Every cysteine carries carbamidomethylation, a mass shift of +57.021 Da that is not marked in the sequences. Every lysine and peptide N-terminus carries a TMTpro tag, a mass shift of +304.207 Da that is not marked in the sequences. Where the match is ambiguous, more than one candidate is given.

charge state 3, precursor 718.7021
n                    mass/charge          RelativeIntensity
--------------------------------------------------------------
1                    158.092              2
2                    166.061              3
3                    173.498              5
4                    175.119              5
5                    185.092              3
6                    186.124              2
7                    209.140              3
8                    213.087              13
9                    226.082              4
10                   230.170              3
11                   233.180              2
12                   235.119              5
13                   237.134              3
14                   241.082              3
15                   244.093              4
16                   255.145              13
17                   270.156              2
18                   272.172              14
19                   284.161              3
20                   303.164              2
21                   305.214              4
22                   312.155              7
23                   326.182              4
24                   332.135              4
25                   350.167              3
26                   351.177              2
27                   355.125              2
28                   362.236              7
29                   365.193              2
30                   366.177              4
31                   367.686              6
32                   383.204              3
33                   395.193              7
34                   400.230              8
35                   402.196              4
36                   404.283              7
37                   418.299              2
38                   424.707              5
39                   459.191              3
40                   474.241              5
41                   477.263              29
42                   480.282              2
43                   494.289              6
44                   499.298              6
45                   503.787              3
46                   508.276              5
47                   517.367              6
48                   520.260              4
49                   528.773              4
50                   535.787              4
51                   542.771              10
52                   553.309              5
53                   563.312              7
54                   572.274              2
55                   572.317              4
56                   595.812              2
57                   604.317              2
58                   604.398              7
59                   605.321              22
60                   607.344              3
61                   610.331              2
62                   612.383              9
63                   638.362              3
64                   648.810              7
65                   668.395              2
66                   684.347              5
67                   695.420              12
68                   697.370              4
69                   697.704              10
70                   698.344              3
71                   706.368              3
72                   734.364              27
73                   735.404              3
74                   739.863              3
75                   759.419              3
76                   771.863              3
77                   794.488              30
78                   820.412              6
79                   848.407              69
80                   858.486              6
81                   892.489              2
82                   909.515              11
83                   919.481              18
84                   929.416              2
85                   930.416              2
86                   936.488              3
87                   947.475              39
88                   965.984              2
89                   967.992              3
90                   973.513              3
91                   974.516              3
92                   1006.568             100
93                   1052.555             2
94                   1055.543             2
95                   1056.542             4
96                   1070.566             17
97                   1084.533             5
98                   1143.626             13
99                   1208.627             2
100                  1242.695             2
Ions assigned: 175.119 (y1) | 272.172 (y2) | 400.230 (y3) | 499.298 (y4) | 612.383 (y5) | 759.419 (y6) | 858.486 (y7) | 973.513 (y8) | 1070.566 (y9) | 535.787 (y9++) | 604.317 (y10++) | 362.236 (b1) | 477.263 (b2) | 605.321 (b3) | 734.364 (b4) | 848.407 (b5) | 947.475 (b6) | 1084.533 (b7) | 542.771 (b7++) | 648.810 (b9++) | 698.344 (b10++) | 771.863 (b11++) | 158.092 (y1-NH3) | 255.145 (y2-NH3) | 383.204 (y3-NH3) | 695.420 (y6-CH4SO) | 794.488 (y7-CH4SO) | 909.515 (y8-CH4SO) | 1006.568 (y9-CH4SO) | 1052.555 (y9-H2O) | 503.787 (y9-CH4SO++) | 1143.626 (y10-CH4SO) | 572.317 (y10-CH4SO++) | 1242.695 (y11-CH4SO) | 706.368 (a4) | 820.412 (a5) | 919.481 (a6) | 1056.542 (a7) | 697.370 (precursor-CH4SO+++) | 185.092 (PD-CO internal) | 209.140 (VH-CO internal) | 213.087 (PD internal) | 235.119 (HP internal) | 237.134 (VH internal) | 244.093 (DQ internal) | 312.155 (PDV internal) | 351.177 (NVH internal) | 459.191 (PDVM[Oxidation] internal) | 572.274 (PDVM[Oxidation]L internal) | 305.214 (intact tag) | 974.516 (y8 isotope)
Leading candidate: GDQENVHPDVM[Oxidation]LVQPR (prob. 99%)
Modifications: oxidation on M11
Molecular formula: C85[13C]7H149N25[15N]2O30S
Error: -0.7 ppm
Matched intensity: 76%
Bonds covered: 15 of 15
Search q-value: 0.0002
Protein's organism: Rattus norvegicus
Observed mass: 2153.084 Da
Order not fixed by the main ion series: none

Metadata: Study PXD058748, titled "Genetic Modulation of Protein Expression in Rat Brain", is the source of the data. Organism of origin: Rattus norvegicus. Sample conditions: material: whole brain. Digest: trypsin. Spectra were recorded on Orbitrap Fusion using HCD fragmentation.